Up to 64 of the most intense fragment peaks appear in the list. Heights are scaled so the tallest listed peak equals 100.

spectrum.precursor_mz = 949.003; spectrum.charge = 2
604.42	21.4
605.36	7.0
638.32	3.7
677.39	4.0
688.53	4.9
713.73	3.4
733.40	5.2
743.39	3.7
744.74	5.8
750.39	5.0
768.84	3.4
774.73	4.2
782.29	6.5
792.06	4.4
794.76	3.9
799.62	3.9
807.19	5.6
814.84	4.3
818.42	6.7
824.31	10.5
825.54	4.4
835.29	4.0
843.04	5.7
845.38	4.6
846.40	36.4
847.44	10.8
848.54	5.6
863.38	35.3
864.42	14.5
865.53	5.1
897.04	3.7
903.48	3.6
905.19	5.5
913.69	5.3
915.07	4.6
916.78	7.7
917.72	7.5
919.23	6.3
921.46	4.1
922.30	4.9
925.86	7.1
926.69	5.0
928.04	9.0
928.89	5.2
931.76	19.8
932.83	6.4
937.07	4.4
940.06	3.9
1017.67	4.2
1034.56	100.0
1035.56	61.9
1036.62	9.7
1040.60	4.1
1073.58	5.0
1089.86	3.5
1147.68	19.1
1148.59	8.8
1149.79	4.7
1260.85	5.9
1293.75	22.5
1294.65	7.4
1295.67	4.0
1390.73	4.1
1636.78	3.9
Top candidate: VM(+15.99)FNELLPLGYPFVNK
Estimated confidence: 99%
Share of listed intensity explained: 61%; Backbone bonds with an ion: 7 of 15; Protein's organism: Mycobacterium tuberculosis; Neutral mass: 1895.991 Da
Matched peaks: y9 1034.56 | y9 M+1 1035.56 | b7-NH3 846.40 | b7 863.38 | b11 1293.75 | y5 604.42 | y10 1147.68 | b7 M+1 864.42 | b7-NH3 M+1 847.44 | y7 824.31 | y10 M+1 1148.59 | b11 M+1 1294.65 | y5 M+1 605.36 | y11 1260.85 | b6-NH3 733.40 | b9 1073.58 | b7-H2O 845.38 | b12 1390.73 | b14 1636.78

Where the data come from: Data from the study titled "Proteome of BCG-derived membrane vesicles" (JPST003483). The sample originates from Mycobacterium tuberculosis variant bovis BCG. The proteomes of membrane vesicles (extracellular vesicles) from Mycobacterium bovis BCG were compared between two culture conditions: static culture in Sauton's medium, used for vaccine production, and planktonic culture in Mueller-Hinton II broth. Two samples came from each condition. Experimental condition: strain: BCG; material: membrane vesicles; extract: SDS-PAGE in-gel tryptic digest. Peptides were generated by digestion with trypsin. The spectra were recorded on LTQ Orbitrap Velos Pro. Fragment tolerance: 0.5 m/z.